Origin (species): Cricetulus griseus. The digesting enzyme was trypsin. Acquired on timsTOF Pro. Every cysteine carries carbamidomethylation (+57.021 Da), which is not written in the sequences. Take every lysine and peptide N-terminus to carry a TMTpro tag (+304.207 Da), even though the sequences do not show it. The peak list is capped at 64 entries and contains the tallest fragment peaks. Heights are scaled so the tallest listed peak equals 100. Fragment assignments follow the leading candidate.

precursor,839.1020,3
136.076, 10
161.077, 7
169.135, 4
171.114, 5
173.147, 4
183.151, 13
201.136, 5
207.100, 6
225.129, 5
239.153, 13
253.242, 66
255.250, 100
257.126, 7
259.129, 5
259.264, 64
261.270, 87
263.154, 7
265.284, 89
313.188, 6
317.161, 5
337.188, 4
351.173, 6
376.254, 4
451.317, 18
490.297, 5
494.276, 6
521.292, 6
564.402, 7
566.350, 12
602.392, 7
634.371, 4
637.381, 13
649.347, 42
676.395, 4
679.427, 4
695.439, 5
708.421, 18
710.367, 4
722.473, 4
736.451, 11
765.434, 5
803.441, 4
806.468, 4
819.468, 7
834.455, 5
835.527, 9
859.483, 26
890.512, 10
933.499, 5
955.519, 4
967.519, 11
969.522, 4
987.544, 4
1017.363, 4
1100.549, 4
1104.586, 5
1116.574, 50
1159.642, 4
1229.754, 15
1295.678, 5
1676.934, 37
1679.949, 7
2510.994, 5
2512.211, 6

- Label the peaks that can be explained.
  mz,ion
451.317,y1
521.292,b2
566.350,y2
637.381,y3
649.347,b3
708.421,y4
859.483,b5
967.519,y7
969.522,b6-H2O
987.544,b6
1116.574,b7

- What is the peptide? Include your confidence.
  SEQPLQEIMGMGAMAADK
Match probability: 0.99

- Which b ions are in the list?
  b2, b3, b5, b6 and b7.